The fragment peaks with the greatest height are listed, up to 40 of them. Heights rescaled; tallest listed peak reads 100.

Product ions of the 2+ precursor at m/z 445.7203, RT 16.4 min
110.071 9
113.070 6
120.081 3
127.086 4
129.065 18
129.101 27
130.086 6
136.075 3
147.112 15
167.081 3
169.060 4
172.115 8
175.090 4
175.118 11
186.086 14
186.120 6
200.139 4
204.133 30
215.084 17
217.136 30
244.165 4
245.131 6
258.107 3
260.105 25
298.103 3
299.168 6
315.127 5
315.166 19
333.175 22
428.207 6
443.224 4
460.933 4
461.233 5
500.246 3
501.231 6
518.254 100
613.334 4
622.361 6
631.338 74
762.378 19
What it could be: {"GAMLGQEGK": "confident"}
PTMs: none | Calculated mass: 889.4328 Da | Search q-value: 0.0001 | Order not shown by the fragments: G1-A2
Matched peaks:
518.254	y(5)
631.338	y(6)
204.133	y(2)
217.136	internal ML-CO
129.101	y(1)-H2O
260.105	b(3)
333.175	y(3)
762.378	y(7)
315.166	y(3)-H2O
129.065	b(2)
147.112	y(1)
186.086	internal GQ
245.131	internal ML
299.168	internal LGQ
130.086	y(1)-NH3
501.231	y(5)-NH3
461.233	y(4)
315.127	internal GQE
443.224	y(4)-H2O
613.334	y(6)-H2O
500.246	y(5)-H2O
258.107	internal QE

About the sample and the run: The enzyme used for digestion was trypsin. These are HCD spectra acquired on Orbitrap Exploris 480.